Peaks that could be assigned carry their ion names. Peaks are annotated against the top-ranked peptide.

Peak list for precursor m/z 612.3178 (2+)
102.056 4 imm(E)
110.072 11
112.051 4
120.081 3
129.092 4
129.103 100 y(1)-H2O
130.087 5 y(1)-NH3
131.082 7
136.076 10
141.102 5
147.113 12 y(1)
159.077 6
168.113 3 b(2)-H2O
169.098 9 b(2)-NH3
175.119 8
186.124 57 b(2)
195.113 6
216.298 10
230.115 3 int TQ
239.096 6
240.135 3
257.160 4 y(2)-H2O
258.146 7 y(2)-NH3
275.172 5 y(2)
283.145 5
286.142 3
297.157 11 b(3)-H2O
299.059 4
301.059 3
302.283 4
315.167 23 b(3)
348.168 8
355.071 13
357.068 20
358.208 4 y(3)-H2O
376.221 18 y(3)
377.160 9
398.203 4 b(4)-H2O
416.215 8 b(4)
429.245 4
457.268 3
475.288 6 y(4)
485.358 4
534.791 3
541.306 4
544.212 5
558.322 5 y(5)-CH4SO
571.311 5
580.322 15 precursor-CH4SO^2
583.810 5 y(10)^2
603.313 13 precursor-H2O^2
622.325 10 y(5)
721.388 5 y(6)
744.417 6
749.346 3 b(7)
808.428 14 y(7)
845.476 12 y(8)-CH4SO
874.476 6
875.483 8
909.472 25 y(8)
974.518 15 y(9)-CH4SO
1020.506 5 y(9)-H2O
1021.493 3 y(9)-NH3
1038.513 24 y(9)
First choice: GKETSVM[Oxidation]VTQK
Conf.: confident
PTMs: oxidation on M7; Monoisotopic mass: 1222.6227 Da; Mass error: -1.4 ppm; Intensity explained: 68%; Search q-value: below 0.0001

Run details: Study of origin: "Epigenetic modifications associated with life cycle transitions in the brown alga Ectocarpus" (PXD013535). Taxonomy: Ectocarpus siliculosus. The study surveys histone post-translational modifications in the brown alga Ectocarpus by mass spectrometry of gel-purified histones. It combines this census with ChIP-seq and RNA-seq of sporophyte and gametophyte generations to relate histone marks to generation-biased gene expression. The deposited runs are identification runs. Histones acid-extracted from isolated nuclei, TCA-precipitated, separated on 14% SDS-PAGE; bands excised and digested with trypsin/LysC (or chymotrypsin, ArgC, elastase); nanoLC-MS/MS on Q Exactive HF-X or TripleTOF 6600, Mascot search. Sample details: strain: Ec32; material: histones from isolated nuclei; extract: acid-extracted histones, SDS-PAGE gel band, protease digest. Proteins were cut into peptides with trypsin. Instrument: Q Exactive HF-X; fragmentation: HCD.